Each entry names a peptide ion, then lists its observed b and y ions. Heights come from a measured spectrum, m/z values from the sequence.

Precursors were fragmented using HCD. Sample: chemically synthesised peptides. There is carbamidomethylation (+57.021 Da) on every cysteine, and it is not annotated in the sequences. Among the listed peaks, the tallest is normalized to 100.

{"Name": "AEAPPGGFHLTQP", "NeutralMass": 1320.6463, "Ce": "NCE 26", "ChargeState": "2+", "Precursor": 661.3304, "data": {"525.772": [100.0, "y10++"], "953.484": [23.9, "y9"], "1050.537": [23.8, "y10"], "561.291": [17.7, "y11++"], "201.087": [17.5, "b2"], "116.071": [16.4, "y1"], "272.124": [12.6, "b3"], "1206.590": [12.2, "b12"], "603.799": [10.3, "b12++"], "1078.532": [4.0, "b11"], "1121.574": [3.8, "y11"], "244.129": [2.7, "y2"], "477.246": [2.7, "y9++"], "369.177": [2.6, "b4"], "856.431": [1.8, "y8"], "345.177": [1.6, "y3"], "977.484": [1.0, "b10"], "727.341": [0.9, "b8"]}}

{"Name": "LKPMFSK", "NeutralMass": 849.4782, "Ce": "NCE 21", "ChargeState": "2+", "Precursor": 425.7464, "data": {"609.307": [100.0, "y5"], "242.186": [22.5, "b2"], "369.204": [4.0, "y6++"], "305.157": [3.6, "y5++"], "381.213": [2.0, "y3"], "737.401": [1.5, "y6"], "512.254": [1.0, "y4"], "147.113": [0.7, "y1"], "234.145": [0.6, "y2"], "704.380": [0.3, "b6"], "617.348": [0.2, "b5"]}}

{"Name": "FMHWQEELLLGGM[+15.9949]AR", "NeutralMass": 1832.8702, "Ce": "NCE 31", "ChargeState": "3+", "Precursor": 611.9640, "data": {"507.234": [100.0, "y5"], "620.318": [51.7, "y6"], "1101.482": [42.7, "b8"], "988.398": [40.1, "b7"], "1214.566": [15.0, "b9"], "733.403": [13.8, "y7"], "450.213": [12.7, "y4"], "551.245": [11.0, "b8++"], "494.703": [9.9, "b7++"], "730.313": [9.1, "b5"], "859.356": [8.9, "b6"], "416.175": [8.1, "b3"], "310.663": [7.0, "y6++"], "602.254": [6.1, "b4"], "175.119": [2.5, "y1"], "430.181": [2.3, "b6++"], "367.205": [1.9, "y7++"], "246.156": [1.3, "y2"]}}

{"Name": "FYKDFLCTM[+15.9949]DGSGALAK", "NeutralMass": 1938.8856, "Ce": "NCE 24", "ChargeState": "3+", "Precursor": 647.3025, "data": {"718.373": [100.0, "y8"], "815.384": [87.2, "y15++"], "563.747": [80.6, "y11++"], "483.732": [67.3, "y10++"], "814.413": [67.1, "b6"], "865.408": [54.3, "y9"], "603.346": [50.0, "y7"], "966.456": [42.7, "y10"], "620.289": [40.6, "y12++"], "701.329": [28.9, "b5"], "974.444": [27.3, "b7"], "896.916": [20.3, "y16++"], "433.208": [18.0, "y9++"], "897.397": [18.0, "b16++"], "218.150": [17.3, "y2"], "487.726": [17.3, "b7++"], "459.293": [15.0, "y5"], "311.139": [14.9, "b2"], "147.113": [14.8, "y1"], "669.281": [14.2, "b10++"], "538.250": [13.4, "b8++"], "546.325": [13.1, "y6"], "1126.487": [11.4, "y11"], "611.767": [9.5, "b9++"], "554.261": [9.2, "b4"], "407.710": [9.2, "b6++"], "1075.492": [8.9, "b8"], "331.234": [8.7, "y3"], "751.337": [7.0, "y14++"], "693.823": [4.5, "y13++"], "439.234": [3.5, "b3"], "402.271": [3.5, "y4"], "805.337": [3.4, "b14++"], "697.791": [2.5, "b11++"]}}

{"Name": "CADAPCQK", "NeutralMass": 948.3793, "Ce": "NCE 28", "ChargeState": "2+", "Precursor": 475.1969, "data": {"718.319": [100.0, "y6"], "532.255": [59.2, "y4"], "232.075": [24.9, "b2"], "147.113": [24.3, "y1"], "347.102": [22.2, "b3"], "603.292": [21.3, "y5"]}}

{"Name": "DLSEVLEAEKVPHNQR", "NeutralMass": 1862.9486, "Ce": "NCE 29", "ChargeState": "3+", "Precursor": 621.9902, "data": {"818.426": [100.0, "y14++"], "651.332": [86.5, "y5"], "660.855": [51.9, "y11++"], "710.389": [36.1, "y12++"], "229.118": [30.7, "b2"], "604.313": [27.4, "y10++"], "774.910": [23.8, "y13++"], "316.150": [17.7, "b3"], "750.401": [16.0, "y6"], "539.791": [13.6, "y9++"], "326.170": [11.0, "y5++"], "445.193": [9.1, "b4"], "878.495": [7.5, "y7"], "1078.575": [6.1, "y9"], "1007.538": [5.5, "y8"], "544.261": [4.9, "b5"], "554.279": [4.5, "y4"], "417.220": [4.3, "y3"], "1207.618": [3.6, "y10"], "439.751": [3.4, "y7++"], "175.119": [3.3, "y1"], "504.273": [2.9, "y8++"], "857.425": [2.7, "b8"], "303.178": [2.0, "y2"], "277.643": [2.0, "y4++"], "1320.702": [1.5, "y11"], "375.704": [1.5, "y6++"], "786.388": [1.1, "b7"], "657.345": [1.1, "b6"], "1213.631": [1.1, "b11"]}}

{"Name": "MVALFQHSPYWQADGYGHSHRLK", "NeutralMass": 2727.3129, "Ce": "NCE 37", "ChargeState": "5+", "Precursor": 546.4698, "data": {"620.813": [100.0, "y11++"], "640.389": [89.6, "y5"], "585.294": [85.7, "y10++"], "231.116": [85.7, "b2"], "527.781": [80.9, "y9++"], "147.113": [67.0, "y1"], "417.738": [56.4, "y7++"], "834.469": [51.7, "y7"], "302.153": [44.8, "b3"], "553.357": [40.7, "y4"], "914.455": [28.7, "b8"], "777.448": [25.9, "y6"], "416.298": [24.3, "y3"], "389.228": [20.7, "y6++"], "997.533": [14.2, "y8"], "684.842": [12.6, "y12++"], "499.270": [12.2, "y8++"], "260.197": [10.7, "y2"]}}

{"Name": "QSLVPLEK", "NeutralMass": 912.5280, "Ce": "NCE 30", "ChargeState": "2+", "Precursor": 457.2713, "data": {"486.292": [100.0, "y4"], "585.361": [12.9, "y5"], "147.113": [12.3, "y1"], "276.155": [10.3, "y2"], "698.445": [8.7, "y6"], "785.477": [5.9, "y7"], "216.098": [4.3, "b2"], "389.239": [4.0, "y3"], "329.182": [3.0, "b3"], "243.650": [1.7, "y4++"], "428.250": [1.6, "b4"], "767.430": [1.1, "b7"]}}